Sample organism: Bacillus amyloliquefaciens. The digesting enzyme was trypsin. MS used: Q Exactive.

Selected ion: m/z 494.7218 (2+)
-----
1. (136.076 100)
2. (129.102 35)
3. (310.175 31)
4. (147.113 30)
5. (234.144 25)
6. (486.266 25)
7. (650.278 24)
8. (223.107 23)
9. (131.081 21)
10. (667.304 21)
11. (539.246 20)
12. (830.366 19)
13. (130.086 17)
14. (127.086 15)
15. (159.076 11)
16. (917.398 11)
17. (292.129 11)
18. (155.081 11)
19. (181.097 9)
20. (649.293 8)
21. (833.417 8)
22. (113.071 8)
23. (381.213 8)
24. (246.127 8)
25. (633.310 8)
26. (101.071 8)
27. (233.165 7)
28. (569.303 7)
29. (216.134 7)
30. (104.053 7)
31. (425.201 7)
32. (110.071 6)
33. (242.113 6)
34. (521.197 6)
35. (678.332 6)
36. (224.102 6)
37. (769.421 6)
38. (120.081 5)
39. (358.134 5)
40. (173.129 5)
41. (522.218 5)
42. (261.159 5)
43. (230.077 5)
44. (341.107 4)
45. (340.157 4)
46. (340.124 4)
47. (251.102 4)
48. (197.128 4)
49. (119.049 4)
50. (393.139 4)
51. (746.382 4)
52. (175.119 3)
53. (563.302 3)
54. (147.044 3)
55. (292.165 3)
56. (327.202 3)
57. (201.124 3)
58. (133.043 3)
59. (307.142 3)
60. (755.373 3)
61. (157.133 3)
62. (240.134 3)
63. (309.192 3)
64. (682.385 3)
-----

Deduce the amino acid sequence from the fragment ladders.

Charge 2+ and m/z 494.7218 put the neutral mass of the precursor at 987.429 Da.

y-ion ladder, read starting at the C-terminus, from H2O plus a proton (19.018):
y1 147.113: +128.095 = K
y2 310.175: +163.062 = Y
y3 425.201: +115.026 = D
y4 539.246: +114.045 = N
y5 667.304: +128.058 = Q
y6 830.366: +163.062 = Y
y7 917.398: +87.032 = S
Mass difference, last y ion to MH+: 71.04 = A

The sequence assigned to this spectrum is ASYQNDYK, and its computed mass is 987.430 Da.

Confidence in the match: 99%
Annotated peaks:
- 101.071: imm. Q
- 129.102: y1-18
- 130.086: y1-17
- 131.081: a2
- 136.076: imm. Y
- 147.113: y1
- 159.076: b2
- 223.107: SY-28 internal
- 230.077: ND internal
- 251.102: SY internal
- 292.129: YQ internal
- 292.165: y2-18
- 310.175: y2
- 358.134: QND internal
- 393.139: NDY internal
- 425.201: y3
- 521.197: YQND internal
- 522.218: y4-17
- 539.246: y4
- 649.293: y5-18
- 650.278: y5-17
- 667.304: y5
- 830.366: y6
- 917.398: y7
Probably mixed in: GPSIM(+15.99)PGGQK (2+), giving b2 155.081, b3 242.113, y5 486.266, y7 746.382, y8 833.417